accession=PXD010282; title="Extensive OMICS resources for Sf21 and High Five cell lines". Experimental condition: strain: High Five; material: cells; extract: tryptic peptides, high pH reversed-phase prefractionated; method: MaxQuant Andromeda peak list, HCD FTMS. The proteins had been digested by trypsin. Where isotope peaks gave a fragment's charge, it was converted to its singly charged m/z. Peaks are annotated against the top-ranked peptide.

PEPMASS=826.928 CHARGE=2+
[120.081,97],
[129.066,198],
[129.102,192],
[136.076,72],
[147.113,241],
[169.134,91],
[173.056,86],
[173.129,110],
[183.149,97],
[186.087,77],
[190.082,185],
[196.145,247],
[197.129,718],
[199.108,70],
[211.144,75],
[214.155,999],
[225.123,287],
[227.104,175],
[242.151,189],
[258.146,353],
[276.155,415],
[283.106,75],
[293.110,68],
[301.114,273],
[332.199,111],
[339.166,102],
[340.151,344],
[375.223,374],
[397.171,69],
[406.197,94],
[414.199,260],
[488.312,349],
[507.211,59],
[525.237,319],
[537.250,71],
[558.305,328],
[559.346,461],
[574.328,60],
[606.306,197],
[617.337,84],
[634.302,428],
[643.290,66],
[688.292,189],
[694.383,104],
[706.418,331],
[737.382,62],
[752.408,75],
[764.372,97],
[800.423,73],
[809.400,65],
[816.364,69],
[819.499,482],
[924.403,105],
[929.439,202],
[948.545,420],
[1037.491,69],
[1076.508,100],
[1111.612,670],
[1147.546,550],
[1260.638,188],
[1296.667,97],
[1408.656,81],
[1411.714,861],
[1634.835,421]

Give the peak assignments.
120.081 is imm(F), 129.102 is y1-H2O, 136.076 is imm(Y), 147.113 is y1, 173.056 is int. DG, 186.087 is int. GQ, 214.155 is a2, 225.123 is b2-NH3, 242.151 is b2, 258.146 is y2-H2O, 276.155 is y2, 301.114 is int. DGQ, 332.199 is int. LFA, 339.166 is b3-H2O, 340.151 is b3-NH3, 375.223 is y3, 397.171 is b4-NH3, 406.197 is int. YEL, 414.199 is b4, 488.312 is y4, 525.237 is b5-NH3, 559.346 is y5, 688.292 is b6-NH3, 706.418 is y6, 816.364 is b7-H2O, 819.499 is y7, 929.439 is b8-H2O, 948.545 is y8, 1076.508 is b9-H2O, 1111.612 is y9, 1147.546 is b10-H2O, 1260.638 is b11-H2O, 1296.667 is y11, 1411.714 is y12

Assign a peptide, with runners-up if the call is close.
QIDGQYELFALVEK
Confidence: very high